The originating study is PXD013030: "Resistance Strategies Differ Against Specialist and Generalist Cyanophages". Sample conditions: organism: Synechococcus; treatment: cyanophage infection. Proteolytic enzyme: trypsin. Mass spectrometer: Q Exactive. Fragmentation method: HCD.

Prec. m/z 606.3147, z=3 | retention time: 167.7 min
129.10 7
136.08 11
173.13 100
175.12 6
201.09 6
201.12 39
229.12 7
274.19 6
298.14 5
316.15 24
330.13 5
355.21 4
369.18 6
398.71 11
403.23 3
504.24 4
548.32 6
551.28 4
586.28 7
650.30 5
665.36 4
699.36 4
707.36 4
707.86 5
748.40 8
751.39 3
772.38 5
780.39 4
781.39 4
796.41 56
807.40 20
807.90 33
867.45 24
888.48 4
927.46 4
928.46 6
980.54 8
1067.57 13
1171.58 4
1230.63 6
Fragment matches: y3 at 355.21, y5 at 586.28, y6 at 699.36, y7 at 796.41, y7 2+ at 398.71, y8 at 867.45, y9 at 980.54, y10 at 1067.57, y11 at 1230.63, b2 at 201.12, b3 at 316.15, y1-H2O at 129.10, b3-H2O at 298.14, a2 at 173.13, internal LD at 229.12, internal PLC[Carbamidomethyl]AHA at 650.30, immonium Y at 136.08
Best match: SLDISAYSLAPLC[Carbamidomethyl]AHAK
Match confidence: 99%
Mods: carbamidomethylation on C13
Matched intensity: 68%
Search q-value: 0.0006